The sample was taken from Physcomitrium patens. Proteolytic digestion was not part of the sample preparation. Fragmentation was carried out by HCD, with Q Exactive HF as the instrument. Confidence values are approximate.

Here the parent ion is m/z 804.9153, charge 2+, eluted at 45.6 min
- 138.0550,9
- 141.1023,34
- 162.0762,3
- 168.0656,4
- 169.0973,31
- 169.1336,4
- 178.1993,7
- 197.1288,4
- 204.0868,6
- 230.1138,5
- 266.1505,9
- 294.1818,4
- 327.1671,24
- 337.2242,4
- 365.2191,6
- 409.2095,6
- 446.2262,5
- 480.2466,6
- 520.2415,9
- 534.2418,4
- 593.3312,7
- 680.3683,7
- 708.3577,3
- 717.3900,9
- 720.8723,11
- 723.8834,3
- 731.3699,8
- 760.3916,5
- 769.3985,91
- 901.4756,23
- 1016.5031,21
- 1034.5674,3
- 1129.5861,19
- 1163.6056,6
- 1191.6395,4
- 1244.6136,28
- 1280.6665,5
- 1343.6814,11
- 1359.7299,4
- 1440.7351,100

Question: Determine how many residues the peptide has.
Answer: 16 amino acid residues.

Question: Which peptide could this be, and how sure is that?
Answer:
1. APPVDIDGIREPVSGS | 0.99

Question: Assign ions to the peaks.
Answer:
a2 141.1023
b2 169.0973
PV-CO internal 169.1336
PV internal 197.1288
b3 266.1505
PPV internal 294.1818
a4 337.2242
b4 365.2191
PPVD internal 409.2095
y5 446.2262
b5 480.2466
b6 593.3312
b13 2+ 680.3683
b7 708.3577
y14 2+ 720.8723
b14 2+ 723.8834
y7 731.3699
y15-H2O 2+ 760.3916
y15 2+ 769.3985
y9 901.4756
y10 1016.5031
b10 1034.5674
y11 1129.5861
b11 1163.6056
y12 1244.6136
y13 1343.6814
b13 1359.7299
y14 1440.7351

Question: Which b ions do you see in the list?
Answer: b2, b3, b4, b5, b6, b7, b10, b11, b13 and b14.